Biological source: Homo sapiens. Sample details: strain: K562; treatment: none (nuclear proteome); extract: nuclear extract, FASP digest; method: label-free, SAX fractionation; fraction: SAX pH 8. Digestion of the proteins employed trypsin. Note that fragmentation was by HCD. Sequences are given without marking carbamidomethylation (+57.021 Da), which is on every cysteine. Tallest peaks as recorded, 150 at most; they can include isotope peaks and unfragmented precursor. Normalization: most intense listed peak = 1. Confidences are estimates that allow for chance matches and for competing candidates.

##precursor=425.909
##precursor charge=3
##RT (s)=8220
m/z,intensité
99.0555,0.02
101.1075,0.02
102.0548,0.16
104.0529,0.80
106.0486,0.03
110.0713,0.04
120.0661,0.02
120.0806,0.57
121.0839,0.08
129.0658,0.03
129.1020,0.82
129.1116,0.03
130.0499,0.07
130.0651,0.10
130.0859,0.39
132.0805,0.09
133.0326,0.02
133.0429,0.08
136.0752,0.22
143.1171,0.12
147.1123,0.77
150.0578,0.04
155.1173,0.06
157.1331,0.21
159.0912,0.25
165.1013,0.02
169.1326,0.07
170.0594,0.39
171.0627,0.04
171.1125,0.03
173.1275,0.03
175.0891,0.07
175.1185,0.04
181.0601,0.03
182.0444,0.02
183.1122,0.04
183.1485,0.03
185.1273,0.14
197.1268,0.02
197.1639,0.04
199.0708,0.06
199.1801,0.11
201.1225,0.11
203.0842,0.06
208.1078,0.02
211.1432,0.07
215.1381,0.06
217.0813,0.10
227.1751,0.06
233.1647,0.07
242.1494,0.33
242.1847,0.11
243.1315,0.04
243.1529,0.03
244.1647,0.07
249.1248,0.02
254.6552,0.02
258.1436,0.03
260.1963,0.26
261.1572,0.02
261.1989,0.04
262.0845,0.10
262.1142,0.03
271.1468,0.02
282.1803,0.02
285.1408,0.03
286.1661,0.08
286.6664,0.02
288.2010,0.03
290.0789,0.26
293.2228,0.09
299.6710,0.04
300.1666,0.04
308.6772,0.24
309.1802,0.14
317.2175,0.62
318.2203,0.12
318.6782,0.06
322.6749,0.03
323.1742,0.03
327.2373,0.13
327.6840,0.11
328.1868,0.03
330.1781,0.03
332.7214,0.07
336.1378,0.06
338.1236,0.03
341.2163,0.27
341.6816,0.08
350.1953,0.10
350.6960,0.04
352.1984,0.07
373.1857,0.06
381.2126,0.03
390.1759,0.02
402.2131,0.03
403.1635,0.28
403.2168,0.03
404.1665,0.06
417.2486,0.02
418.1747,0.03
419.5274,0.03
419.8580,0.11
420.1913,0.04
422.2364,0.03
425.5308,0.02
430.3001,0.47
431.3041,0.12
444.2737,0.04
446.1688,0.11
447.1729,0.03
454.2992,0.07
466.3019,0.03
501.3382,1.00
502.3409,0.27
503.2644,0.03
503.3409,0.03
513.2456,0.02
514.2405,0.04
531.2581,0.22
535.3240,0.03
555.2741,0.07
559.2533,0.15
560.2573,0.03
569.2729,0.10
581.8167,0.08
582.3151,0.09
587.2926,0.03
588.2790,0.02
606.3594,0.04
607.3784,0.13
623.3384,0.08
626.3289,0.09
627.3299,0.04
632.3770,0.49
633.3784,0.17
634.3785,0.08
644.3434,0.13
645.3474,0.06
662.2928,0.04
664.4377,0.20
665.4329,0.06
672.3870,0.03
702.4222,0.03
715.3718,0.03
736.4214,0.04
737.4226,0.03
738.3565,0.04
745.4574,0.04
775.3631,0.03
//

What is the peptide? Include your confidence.
LKCELMALGLK 0.99

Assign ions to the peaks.
101.11 is imm. K, 102.05 is imm. E, 104.05 is imm. M, 129.10 is y1-18, 130.09 is y1-17, 133.04 is imm. C(cam), 147.11 is y1, 242.15 is internal ALG, 242.18 is b2, 243.15 is internal ALG+i, 260.20 is y2, 261.20 is y2+i, 317.22 is y3, 318.22 is y3+i, 322.67 is b5^2, 402.21 is b3, 403.16 is internal CEL, 404.17 is internal CEL+i, 418.17 is internal KCE, 430.30 is y4, 431.30 is y4+i, 501.34 is y5, 502.34 is y5+i, 503.26 is a4, 503.34 is y5+2i, 513.25 is b4-18, 531.26 is b4, 581.82 is y10^2, 582.32 is y10^2+i, 626.33 is b5-18, 627.33 is b5-18+i, 632.38 is y6, 633.38 is y6+i, 634.38 is y6+2i, 644.34 is b5, 645.35 is b5+i, 745.46 is y7

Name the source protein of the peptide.
Splicing regulator SDE2 (SDE2, Q6IQ49), residues 404 to 414.